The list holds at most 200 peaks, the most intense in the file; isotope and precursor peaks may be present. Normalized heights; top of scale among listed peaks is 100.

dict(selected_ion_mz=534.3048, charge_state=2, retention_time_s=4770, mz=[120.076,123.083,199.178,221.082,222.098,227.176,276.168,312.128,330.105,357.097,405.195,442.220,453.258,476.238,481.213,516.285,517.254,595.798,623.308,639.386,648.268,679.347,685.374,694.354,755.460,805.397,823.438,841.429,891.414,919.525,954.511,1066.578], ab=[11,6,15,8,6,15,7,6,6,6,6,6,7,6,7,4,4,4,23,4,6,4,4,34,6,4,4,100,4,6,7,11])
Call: IIFAFAETR (confident)
Mods: none
Formula: C51H78N12O13
Calculated monoisotopic mass: 1066.5811 Da
Precursor error: +13.0 ppm
Matched intensity: 59%
Bond coverage: 6 of 8
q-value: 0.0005
Peaks accounted for:
199.178  a2
227.176  b2
276.168  y2
476.238  y4
623.308  y5
694.354  y6
841.429  y7
954.511  y8

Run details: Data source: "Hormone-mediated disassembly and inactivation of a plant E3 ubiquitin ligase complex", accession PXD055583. The sample is from Arabidopsis thaliana. Digestion enzyme: trypsin. The data come from TripleTOF 5600.